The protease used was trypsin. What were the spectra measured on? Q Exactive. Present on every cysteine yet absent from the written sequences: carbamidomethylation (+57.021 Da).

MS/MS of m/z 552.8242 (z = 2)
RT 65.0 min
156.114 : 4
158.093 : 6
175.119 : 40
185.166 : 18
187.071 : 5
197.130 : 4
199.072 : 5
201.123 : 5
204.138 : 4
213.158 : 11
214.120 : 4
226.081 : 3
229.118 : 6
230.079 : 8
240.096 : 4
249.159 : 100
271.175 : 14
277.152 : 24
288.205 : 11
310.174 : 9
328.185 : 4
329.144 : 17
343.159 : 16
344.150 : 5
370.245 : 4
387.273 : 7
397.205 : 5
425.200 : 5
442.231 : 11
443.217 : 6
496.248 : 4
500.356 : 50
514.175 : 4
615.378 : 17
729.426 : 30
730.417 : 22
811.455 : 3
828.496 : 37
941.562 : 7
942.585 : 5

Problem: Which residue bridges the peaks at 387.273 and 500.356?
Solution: The spacing of 113.083 matches leucine or isoleucine (L/I), whose residue mass is 113.084.

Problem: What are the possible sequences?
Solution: YLVNDLVLR 0.99

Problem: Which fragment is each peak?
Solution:
158.093  y1-NH3
175.119  y1
185.166  internal-LV-CO
201.123  internal-DL-CO
213.158  internal-LV
214.120  internal-VN
229.118  internal-DL
230.079  internal-ND
249.159  a2
271.175  y2-NH3
277.152  b2
288.205  y2
328.185  internal-DLV
329.144  internal-VND
343.159  internal-NDL
370.245  y3-NH3
387.273  y3
442.231  internal-LVND
500.356  y4
615.378  y5
729.426  y6
811.455  y7-NH3
828.496  y7
941.562  y8

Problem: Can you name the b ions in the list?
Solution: b2.